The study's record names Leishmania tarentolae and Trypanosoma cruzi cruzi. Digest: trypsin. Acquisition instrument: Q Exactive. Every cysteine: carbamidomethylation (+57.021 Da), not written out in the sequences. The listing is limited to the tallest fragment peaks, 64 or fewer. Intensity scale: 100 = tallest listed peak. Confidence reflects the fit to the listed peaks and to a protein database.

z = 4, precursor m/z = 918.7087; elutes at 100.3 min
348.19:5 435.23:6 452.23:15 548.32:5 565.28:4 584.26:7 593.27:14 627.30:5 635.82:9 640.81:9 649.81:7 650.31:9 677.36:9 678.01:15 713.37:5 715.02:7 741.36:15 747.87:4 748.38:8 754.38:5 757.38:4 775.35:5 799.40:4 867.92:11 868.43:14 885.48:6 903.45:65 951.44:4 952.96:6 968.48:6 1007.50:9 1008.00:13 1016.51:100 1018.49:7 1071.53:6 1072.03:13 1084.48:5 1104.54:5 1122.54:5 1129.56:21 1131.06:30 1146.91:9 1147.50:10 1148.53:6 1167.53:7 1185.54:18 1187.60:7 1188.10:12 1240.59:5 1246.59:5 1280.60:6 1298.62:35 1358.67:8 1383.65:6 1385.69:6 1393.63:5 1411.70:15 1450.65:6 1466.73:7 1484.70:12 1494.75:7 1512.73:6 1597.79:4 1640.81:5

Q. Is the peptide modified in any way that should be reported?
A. No, there is none to report.

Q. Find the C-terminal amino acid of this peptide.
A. K (lysine).

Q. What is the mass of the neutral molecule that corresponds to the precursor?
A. 3670.806 Da, calculated as (m/z − 1.00728) × 4.

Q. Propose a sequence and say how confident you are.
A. AYLQQHPMDTLITQPTVHITHVEDPESGRETK
Chance of being right: 0.99

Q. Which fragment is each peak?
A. b3 at 348.19; internal PTVH at 435.23; y8^2+ at 452.23; internal PTVHI at 548.32; b10-H2O^2+ at 584.26; b10^2+ at 593.27; b11-H2O^2+ at 640.81; b11^2+ at 649.81; b11^2+ isotope at 650.31; y6 at 677.36; y18^3+ at 678.01; a6 at 713.37; b6 at 741.36; b13-H2O^2+ at 747.87; y20^3+ at 754.38; y14^2+ at 799.40; y15^2+ at 867.92; y15^2+ isotope at 868.43; y8 at 903.45; b8-H2O at 951.44; y18-H2O^2+ at 1007.50; y18-NH3^2+ at 1008.00; y18^2+ at 1016.51; y9 at 1018.49; y19-H2O^2+ at 1071.53; y19-NH3^2+ at 1072.03; b9 at 1084.48; y20-NH3^2+ at 1122.54; y20^2+ at 1131.06; b10-H2O at 1167.53; b10 at 1185.54; y21^2+ at 1187.60; y21^2+ isotope at 1188.10; y11 at 1246.59; b11-H2O at 1280.60; b11 at 1298.62; y12 at 1383.65; b12 at 1411.70; y13 at 1484.70; b13-H2O at 1494.75; b13 at 1512.73; y14 at 1597.79; b14 at 1640.81

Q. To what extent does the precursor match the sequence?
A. Calculation gives m/z 918.7085, hence an error of +0.2 ppm.

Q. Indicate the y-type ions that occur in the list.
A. y6, y8, y9, y11, y12, y13, y14, y15, y18, y20 and y21.

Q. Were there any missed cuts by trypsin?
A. 1 (after R29).

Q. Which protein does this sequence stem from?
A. Uncharacterized protein (C3747_4g696, A0A2V2XQQ4, Trypanosoma cruzi), residues 115 to 146; number of other genes with the same peptide: 2.